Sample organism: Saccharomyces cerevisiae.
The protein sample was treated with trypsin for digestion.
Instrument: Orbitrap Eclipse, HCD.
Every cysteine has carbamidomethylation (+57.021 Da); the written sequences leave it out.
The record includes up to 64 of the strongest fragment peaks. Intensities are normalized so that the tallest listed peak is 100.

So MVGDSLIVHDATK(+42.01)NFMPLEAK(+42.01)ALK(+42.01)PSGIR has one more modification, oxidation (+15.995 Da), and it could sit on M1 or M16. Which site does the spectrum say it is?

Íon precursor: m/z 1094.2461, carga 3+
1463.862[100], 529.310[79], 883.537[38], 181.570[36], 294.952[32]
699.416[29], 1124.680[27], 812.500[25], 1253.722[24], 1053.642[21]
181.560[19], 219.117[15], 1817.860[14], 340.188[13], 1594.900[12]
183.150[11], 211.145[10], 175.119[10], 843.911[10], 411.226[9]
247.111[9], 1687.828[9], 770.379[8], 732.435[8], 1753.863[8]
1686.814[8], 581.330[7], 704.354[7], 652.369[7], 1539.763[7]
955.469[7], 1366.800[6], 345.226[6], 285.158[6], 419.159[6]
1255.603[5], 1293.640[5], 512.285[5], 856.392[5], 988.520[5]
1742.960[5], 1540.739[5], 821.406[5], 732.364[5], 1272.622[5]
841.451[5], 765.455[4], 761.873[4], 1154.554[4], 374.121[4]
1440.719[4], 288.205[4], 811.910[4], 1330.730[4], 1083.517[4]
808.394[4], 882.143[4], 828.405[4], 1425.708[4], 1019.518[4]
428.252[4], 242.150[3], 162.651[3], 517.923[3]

Site = M1; peptide = M(+15.99)VGDSLIVHDATK(+42.01)NFMPLEAK(+42.01)ALK(+42.01)PSGIR. Putting the modification on M1 matches b2+ at 247.111, b15++ at 843.911 and y14+ at 1594.900; putting it on M16 does not.

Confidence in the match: 90%
Labelled peaks:
- 175.119: y1+
- 288.205: y2+
- 345.226: y3+
- 529.310: y5+
- 699.416: y6+
- 812.500: y7+
- 883.537: y8+
- 1053.642: y9+
- 1124.680: y10+
- 1253.722: y11+
- 1366.800: y12+
- 1463.862: y13+
- 732.435: y13++
- 1594.900: y14+
- 247.111: b2+
- 419.159: b4+
- 732.364: b7+
- 1083.517: b10+
- 1154.554: b11+
- 1255.603: b12+
- 1425.708: b13+
- 1539.763: b14+
- 770.379: b14++
- 1686.814: b15+
- 843.911: b15++
- 1817.860: b16+
- 512.285: y5-NH3+
- 1019.518: b10-CH4SO+
- 704.354: b13-H2O++
- 1753.863: b16-CH4SO+
- 219.117: a2+
- 183.150: PL-CO internal
- 211.145: PL internal
- 242.150: AK(+42.01) internal
- 285.158: K(+42.01)N internal
- 340.188: PLE internal
- 411.226: PLEA internal
- 581.330: PLEAK(+42.01) internal
- 652.369: PLEAK(+42.01)A internal
- 1687.828: b15+ isotope